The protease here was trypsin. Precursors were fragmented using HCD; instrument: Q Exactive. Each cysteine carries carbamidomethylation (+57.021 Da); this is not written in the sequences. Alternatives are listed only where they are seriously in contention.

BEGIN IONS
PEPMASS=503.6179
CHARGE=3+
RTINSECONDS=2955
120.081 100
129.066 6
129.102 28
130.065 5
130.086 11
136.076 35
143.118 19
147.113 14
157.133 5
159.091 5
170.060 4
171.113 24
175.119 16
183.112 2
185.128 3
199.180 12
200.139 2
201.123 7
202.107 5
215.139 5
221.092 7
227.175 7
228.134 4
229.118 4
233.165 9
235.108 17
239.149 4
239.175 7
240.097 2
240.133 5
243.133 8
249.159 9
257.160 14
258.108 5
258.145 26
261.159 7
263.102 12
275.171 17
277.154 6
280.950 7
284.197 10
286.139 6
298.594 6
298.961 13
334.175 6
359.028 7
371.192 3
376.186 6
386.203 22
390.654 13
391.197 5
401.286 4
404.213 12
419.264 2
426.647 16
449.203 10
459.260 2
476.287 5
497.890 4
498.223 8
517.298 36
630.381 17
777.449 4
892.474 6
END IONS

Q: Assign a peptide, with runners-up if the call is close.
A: VALYGIDFLIQEK - 85% / VALYGIDFLIEQK - 15%

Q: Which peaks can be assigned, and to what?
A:
147.113: y1
404.213: y3
517.298: y4
630.381: y5
777.449: y6
892.474: y7
171.113: b2
284.197: b3
129.102: y1-H2O
130.086: y1-NH3
258.145: y2-H2O
386.203: y3-H2O
143.118: a2
157.133: int(AL-CO)
185.128: int(AL)
199.180: int(LI-CO)
201.123: int(ID-CO)
221.092: int(YG)
227.175: int(LI)
229.118: int(ID)
233.165: int(FL-CO)
235.108: int(DF-CO)
240.097: int(QE-H2O)
249.159: int(LY-CO)
258.108: int(QE)
261.159: int(FL)
263.102: int(DF)
277.154: int(LY)
286.139: int(GID)
334.175: int(LYG)
371.192: int(IQE)
376.186: int(IDF)
449.203: int(YGID)
120.081: F immonium
136.076: Y immonium